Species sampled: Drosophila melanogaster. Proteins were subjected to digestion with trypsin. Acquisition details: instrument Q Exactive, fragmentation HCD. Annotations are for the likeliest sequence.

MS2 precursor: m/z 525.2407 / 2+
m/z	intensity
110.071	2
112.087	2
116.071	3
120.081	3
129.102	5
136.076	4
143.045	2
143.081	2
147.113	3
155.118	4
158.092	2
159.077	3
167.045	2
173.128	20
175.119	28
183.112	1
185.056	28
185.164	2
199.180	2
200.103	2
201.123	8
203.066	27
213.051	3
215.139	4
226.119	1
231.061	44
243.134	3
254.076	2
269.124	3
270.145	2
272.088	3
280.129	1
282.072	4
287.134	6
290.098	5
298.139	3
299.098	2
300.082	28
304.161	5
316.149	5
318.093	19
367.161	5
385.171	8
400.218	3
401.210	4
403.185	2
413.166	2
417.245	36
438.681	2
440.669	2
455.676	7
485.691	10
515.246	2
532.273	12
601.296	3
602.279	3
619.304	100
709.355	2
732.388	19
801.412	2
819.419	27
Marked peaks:
175.119  y1 +R
304.161  y2 +E
417.245  y3 +I
532.273  y4 +D
619.304  y5 +S
732.388  y6 +I
819.419  y7 +S
231.061  b2 +DD
318.093  b3 +S
158.092  y1-NH3
287.134  y2-NH3
400.218  y3-NH3
515.246  y4-NH3
601.296  y5-H2O
602.279  y5-NH3
801.412  y7-H2O
401.210  y7-H2O++
213.051  b2-H2O
300.082  b3-H2O
413.166  b4-H2O
203.066  a2
290.098  a3
173.128  internal SI-CO
183.112  internal SI-H2O
201.123  internal SI
215.139  internal IE-CO
243.134  internal IE
298.139  internal DSI-H2O
316.149  internal DSI
403.185  internal DSIS
112.087  R-NH3 immonium
Possible peptides:
* DDSISDIER (0.99)
Formula: C41H68N12O20 | Mass error: -0.4 ppm | Intensity explained: 78% | Bond coverage: 7 of 8 | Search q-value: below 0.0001 | Protein: IP09819p (Dmel\CG15602, Q4QQ70) | Organism: Drosophila melanogaster | Order taken from the database: none